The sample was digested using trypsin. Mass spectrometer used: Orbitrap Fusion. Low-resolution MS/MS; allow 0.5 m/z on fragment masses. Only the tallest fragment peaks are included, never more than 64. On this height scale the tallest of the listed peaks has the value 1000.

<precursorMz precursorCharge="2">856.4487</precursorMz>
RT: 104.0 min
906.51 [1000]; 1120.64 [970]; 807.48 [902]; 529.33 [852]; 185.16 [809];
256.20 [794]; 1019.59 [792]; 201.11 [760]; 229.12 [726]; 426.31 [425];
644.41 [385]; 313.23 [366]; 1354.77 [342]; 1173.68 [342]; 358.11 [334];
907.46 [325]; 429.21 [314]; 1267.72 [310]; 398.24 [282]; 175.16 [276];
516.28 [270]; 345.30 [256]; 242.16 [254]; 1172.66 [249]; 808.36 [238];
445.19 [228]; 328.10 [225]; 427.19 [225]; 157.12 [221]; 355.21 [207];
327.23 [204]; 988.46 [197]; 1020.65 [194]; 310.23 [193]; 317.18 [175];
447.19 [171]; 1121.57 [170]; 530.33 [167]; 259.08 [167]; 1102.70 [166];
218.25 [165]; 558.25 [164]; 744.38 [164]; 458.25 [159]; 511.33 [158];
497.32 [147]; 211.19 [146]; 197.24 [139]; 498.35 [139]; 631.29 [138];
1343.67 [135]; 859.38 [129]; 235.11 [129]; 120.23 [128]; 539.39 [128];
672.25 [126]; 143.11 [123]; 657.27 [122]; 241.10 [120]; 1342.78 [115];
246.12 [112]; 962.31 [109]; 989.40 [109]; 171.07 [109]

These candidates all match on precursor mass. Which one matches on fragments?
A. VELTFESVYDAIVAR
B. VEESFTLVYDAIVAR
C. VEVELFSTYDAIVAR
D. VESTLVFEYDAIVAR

(B)
Matched b and y fragment ions: 10 for A, 15 for B, 10 for C and 9 for D.

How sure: 99%
Peak annotations: imm(F) (120.23), y1-H2O (157.12), y1 (175.16), a2 (201.11), b2-H2O (211.19), b2 (229.12), y2 (246.12), y3-H2O (327.23), y3 (345.30), b3 (358.11), b4 (445.19), y4 (458.25), y5-H2O (511.33), y5 (529.33), y5 M+1 (530.33), y6 (644.41), y7 (807.48), y7 M+1 (808.36), y8 (906.51), y8 M+1 (907.46), y9 (1019.59), y9 M+1 (1020.65), y10 (1120.64), y10 M+1 (1121.57), y11 (1267.72), y12 (1354.77)